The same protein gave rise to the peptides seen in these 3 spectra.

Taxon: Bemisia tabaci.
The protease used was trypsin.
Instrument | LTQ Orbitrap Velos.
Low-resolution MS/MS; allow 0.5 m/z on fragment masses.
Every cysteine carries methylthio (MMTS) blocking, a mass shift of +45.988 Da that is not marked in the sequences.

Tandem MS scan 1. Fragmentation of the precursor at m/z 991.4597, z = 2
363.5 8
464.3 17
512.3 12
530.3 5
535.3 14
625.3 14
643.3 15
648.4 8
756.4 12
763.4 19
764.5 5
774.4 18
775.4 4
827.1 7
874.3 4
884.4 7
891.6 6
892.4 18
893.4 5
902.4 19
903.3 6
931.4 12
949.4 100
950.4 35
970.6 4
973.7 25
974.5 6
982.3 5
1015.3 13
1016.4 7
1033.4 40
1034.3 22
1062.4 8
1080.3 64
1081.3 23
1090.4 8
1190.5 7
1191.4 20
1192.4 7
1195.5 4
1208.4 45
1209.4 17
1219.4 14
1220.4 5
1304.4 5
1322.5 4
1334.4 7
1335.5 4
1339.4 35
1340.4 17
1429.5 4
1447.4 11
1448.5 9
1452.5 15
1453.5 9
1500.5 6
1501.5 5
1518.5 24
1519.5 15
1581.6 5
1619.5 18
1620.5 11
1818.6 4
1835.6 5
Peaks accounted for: y9 949.4, y10 1080.3, y11 1208.4, b9 1033.4, y9 iso1 950.4, y12 1339.4, b14 1518.5, y10 iso1 1081.3, b9 iso1 1034.3, y11-NH3 or a11 1191.4, y7 763.4, b8 902.4, b15 1619.5, y8 892.4, b7 774.4, y4 464.3, y11 iso1 1209.4, y12 iso1 1340.4, y13 1452.5, b14 iso1 1519.5, b6 643.3, b6-H2O 625.3, b11 1219.4, y5 535.3, b9-H2O 1015.3, b5-H2O 512.3, b7-H2O 756.4, y9-H2O 931.4, b13 1447.4, b15 iso1 1620.5, b13 iso1 1448.5, y13 iso1 1453.5, b10 1090.4, y6 648.4, y11-H2O 1190.5, b8-H2O 884.4, y15++ 827.1, b12 1334.4, b14-H2O 1500.5, b8 iso1 903.3, y16++ 891.6, b5 530.3, b17 1835.6, y7 iso1 764.5, y8 iso1 893.4, y14 1581.6, b11 iso1 1220.4, b7 iso1 775.4, b12 iso1 1335.5, y12-NH3 1322.5, b13-H2O 1429.5, b17-NH3 1818.6
Match: SLEAELMQMGEDLATSEK
Confidence: 99%
Lower-ranked matches: -

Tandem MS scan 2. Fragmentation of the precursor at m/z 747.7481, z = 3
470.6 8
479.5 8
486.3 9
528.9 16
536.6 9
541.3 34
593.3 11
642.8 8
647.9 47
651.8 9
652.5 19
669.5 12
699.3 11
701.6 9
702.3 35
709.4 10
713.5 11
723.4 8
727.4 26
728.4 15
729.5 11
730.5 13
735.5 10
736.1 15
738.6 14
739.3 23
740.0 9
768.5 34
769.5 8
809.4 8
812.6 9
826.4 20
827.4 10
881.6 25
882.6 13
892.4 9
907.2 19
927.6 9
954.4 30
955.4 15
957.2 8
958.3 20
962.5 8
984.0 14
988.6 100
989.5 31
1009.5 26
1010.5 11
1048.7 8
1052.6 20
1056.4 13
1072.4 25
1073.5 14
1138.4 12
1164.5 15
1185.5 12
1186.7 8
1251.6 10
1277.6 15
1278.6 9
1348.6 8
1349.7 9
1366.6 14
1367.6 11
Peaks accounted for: y17++ 988.6, y18+++ 702.3, y9 1072.4, y18++ 1052.6, y16++ 907.2, b9++ 528.9, y9 iso1 1073.5, b17++ 984.0, b9 1056.4, y10 1185.5, y10++ 593.3, b16++ 927.6, y6 701.6, y10 iso1 1186.7, y11++ or b11++ 642.8, b8++ 479.5
Match: HKYSQEIAVINEQLEALKK
Confidence: 99%
Lower-ranked matches: -

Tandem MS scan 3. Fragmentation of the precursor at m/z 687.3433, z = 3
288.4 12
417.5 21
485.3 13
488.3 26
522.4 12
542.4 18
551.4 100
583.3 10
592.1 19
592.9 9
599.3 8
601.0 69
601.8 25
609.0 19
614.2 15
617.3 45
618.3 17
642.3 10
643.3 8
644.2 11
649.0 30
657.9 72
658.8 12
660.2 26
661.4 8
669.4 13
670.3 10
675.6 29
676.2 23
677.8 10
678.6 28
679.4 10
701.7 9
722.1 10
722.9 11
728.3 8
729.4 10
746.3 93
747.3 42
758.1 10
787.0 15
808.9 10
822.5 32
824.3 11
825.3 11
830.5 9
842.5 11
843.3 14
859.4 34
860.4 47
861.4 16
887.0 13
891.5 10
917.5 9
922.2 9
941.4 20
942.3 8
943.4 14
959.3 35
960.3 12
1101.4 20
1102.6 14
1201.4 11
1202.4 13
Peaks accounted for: y9++ 551.4, y6 746.3, y10++ 601.0, b8 860.4, y5 617.3, b9 959.3, y7 859.4, b15++ 822.5, y4 488.3, b6 660.2, y9 1101.4, y5 iso1 618.3, b8 iso1 861.4, b14++ 787.0, b8-NH3 843.3, y9 iso1 1102.6, b17++ 943.4, b16++ 887.0, b9 iso1 960.3, b11 1201.4, y14++ 808.9, y6-NH3 or b7-H2O 729.4, y5-H2O 599.3, y6-H2O 728.3, b6 iso1 661.4
Match: LNSESESIVNQLEEAELR
Confidence: 99%
Lower-ranked matches: -

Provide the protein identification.
Myosin heavy chain, non-muscle (BEMITA_LOCUS4363, A0A9P0CAJ2).